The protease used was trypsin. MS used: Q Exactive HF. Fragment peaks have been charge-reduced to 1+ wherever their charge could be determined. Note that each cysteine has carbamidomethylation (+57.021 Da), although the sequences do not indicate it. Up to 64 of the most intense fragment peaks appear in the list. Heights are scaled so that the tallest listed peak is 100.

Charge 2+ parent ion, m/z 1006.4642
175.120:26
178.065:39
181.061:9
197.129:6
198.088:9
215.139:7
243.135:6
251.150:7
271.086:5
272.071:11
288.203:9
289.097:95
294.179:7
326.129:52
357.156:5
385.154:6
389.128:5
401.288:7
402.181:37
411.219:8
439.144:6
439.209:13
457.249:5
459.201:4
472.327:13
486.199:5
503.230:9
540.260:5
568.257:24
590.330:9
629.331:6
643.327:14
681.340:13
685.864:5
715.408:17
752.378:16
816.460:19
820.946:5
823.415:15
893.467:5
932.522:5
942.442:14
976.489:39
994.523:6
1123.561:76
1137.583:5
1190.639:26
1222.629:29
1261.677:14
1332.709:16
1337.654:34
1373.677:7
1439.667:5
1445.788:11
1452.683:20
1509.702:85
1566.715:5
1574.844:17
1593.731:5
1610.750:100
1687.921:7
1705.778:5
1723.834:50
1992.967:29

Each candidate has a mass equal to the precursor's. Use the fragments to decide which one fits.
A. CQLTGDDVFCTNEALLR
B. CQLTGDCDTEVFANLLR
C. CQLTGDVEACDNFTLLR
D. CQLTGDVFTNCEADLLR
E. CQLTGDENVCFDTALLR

CQLTGDDVFCTNEALLR, candidate A. Count of matched b and y ions: 17 for A, 11 for B, 11 for C, 11 for D and 12 for E.

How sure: confident, 99%
Peak annotations: y1 175.120, internal LT-H2O 197.129, internal LT 215.139, b2-H2O 271.086, b2-NH3 272.071, y2 288.203, b2 289.097, b3-NH3 385.154, y3 401.288, b3 402.181, y4 472.327, b4-NH3 486.199, b4 503.230, y6 715.408, y7 816.460, y8 976.489, y9 1123.561, y10 1222.629, y11 1337.654, y12 1452.683, y13 1509.702, y14-NH3 1593.731, y14 1610.750, y15 1723.834